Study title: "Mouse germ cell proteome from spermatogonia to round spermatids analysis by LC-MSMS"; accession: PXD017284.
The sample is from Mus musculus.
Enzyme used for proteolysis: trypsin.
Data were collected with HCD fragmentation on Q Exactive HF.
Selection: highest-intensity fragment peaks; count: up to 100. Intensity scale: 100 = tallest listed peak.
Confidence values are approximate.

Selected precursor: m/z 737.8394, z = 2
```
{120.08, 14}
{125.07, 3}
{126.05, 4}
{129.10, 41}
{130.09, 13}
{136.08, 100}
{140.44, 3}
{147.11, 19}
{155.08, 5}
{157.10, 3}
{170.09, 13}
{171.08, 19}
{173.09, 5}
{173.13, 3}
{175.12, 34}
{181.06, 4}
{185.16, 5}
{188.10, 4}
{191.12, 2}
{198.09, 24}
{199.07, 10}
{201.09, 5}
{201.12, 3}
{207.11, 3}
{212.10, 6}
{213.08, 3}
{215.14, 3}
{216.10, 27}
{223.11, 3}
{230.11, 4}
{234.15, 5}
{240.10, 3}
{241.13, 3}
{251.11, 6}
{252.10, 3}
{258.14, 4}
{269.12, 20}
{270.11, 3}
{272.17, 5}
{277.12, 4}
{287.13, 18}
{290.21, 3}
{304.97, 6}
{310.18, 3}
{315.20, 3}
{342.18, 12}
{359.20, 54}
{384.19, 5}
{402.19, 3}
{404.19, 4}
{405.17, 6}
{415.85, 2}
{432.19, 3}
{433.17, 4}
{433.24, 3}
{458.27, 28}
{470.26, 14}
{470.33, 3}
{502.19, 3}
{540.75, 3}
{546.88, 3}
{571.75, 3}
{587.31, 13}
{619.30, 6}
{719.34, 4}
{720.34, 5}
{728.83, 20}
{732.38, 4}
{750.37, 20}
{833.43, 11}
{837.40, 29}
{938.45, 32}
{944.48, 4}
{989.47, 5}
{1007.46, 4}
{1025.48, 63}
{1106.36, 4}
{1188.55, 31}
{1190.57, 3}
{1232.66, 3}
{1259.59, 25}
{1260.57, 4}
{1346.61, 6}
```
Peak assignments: 175.12 (y1 +R) | 359.20 (y3 +PS) | 458.27 (y4 +V) | 587.31 (y5 +E) | 750.37 (y6 +Y) | 837.40 (y7 +S) | 938.45 (y8 +T) | 1025.48 (y9 +S) | 1188.55 (y10 +Y) | 1259.59 (y11 +A) | 1346.61 (y12 +S) | 216.10 (b2 +QS) | 287.13 (b3 +A) | 342.18 (y3-17) | 1007.46 (y9-18) | 198.09 (b2-18) | 199.07 (b2-17) | 269.12 (b3-18) | 270.11 (b3-17) | 432.19 (b4-18) | 433.17 (b4-17) | 188.10 (a2) | 728.83 (parent-18^2) | 136.08 (immonium Y)
Best match: QSAYSTSYEVPSR, confident, 99%
Monoisotopic mass: 1473.6736 Da
Error: -6.3 ppm
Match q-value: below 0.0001
Source protein: Rab proteins geranylgeranyltransferase component A 2 (Chml, Q9QZD5)
Organism: Mus musculus
Measured neutral mass: 1473.664 Da
Likely co-fragmented peptide: ATQTLQTLGEAQSK [z=2] - 147.11 (y1) | 173.09 (b2) | 402.19 (b4) | 433.24 (y4) | 732.38 (y7) | 833.43 (y8)